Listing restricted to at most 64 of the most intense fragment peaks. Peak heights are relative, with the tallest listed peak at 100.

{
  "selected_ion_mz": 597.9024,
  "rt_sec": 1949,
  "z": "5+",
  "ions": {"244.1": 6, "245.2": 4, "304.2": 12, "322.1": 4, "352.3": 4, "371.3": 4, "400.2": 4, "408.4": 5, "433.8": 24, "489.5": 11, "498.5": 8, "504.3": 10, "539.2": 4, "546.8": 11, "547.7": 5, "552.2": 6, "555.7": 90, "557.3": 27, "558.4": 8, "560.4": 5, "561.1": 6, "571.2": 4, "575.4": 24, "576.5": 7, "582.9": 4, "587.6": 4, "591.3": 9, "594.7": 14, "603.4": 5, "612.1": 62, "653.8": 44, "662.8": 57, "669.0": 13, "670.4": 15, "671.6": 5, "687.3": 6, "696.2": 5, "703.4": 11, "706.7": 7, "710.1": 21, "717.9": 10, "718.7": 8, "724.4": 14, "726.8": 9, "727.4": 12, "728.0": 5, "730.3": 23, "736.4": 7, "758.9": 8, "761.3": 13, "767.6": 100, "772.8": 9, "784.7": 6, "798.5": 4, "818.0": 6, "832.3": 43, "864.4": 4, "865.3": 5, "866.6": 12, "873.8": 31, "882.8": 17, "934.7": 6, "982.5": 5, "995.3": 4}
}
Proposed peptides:
* KLEGEIQAIHADLDETLNEYKAAEER | high, 99%
Mods: none
Formula: C128H205N35O47
Precursor error: +1.0 ppm
Share of listed intensity explained: 63%
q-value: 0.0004
Taxon: Caenorhabditis elegans
Peak assignments: 304.2 = y2, 504.3 = y4, 575.4 = y5, 703.4 = y6, 352.3 = y6(2+), 866.6 = y7, 433.8 = y7(2+), 498.5 = y8(2+), 612.1 = y10(2+), 669.0 = y17(3+), 730.3 = y19(3+), 772.8 = y20(3+), 371.3 = b3, 557.3 = b5, 670.4 = b6, 798.5 = b7, 982.5 = b9, 560.4 = b10(2+), 653.8 = b12(2+), 710.1 = b13(2+), 767.6 = b14(2+), 832.3 = b15(2+), 882.8 = b16(2+), 662.8 = y11(2+) or y17-H2O(3+), 594.7 = precursor-H2O(5+), 558.4 = b5+i, 576.5 = y5+i, 671.6 = b6+i

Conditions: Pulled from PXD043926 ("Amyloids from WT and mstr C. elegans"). The biological material was derived from Caenorhabditis elegans. Experimental condition: strain: N2; genotype: wild type; material: whole worms; time: young adult; extract: amyloid enrichment (water-recovered, NaCl-precipitated insoluble fraction). Enzyme used for proteolysis: trypsin. Precursors were fragmented using HCD; instrument: Orbitrap Fusion Lumos. Low-resolution MS/MS; allow 0.5 m/z on fragment masses.